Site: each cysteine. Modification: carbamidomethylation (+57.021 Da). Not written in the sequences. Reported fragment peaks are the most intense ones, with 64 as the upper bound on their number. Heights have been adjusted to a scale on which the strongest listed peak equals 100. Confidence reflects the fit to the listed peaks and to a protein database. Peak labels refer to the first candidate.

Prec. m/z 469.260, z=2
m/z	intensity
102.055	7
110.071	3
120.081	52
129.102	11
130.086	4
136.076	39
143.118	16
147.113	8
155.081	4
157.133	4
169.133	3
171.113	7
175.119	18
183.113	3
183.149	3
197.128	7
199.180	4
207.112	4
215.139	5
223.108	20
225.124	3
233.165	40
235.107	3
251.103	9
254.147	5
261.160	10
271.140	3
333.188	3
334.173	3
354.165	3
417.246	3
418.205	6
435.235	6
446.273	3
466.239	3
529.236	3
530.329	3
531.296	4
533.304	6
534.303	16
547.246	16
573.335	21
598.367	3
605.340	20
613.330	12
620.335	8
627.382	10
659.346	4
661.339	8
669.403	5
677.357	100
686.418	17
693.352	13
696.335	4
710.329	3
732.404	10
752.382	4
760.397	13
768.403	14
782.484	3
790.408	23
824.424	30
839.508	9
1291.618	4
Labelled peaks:
120.081 immonium F
175.119 y1
233.165 a2
261.160 b2
333.188 y3
446.273 y4
533.304 y5
620.335 y6
659.346 y7-H2O
677.357 y7
824.424 y8
Sequence: LFGSSISAR
Confidence in the match: confident, 99%
Also possible: none found
Modified residues: none
Chemical formula: C41H68N12O13
Matched intensity: 39%
Cleavages seen: 7 of 8
Neutral mass: 936.505 Da
Stretches of unproven order: S7-A8

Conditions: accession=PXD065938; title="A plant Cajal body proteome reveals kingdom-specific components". Material from Nicotiana benthamiana was analysed. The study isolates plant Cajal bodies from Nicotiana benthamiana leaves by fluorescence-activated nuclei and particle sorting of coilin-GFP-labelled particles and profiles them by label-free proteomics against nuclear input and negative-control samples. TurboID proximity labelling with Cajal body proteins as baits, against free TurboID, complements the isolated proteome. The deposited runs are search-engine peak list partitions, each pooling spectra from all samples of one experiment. Recorded for this sample: material: leaf nuclear fractions and isolated Cajal bodies; extract: fluorescence-activated sorted nuclei and particles, crosslink reversed; method: label-free, Orbitrap Exploris 480, top20 HCD; pooled peak list. The digestion used trypsin. Where isotope peaks gave a fragment's charge, it was converted to its singly charged m/z.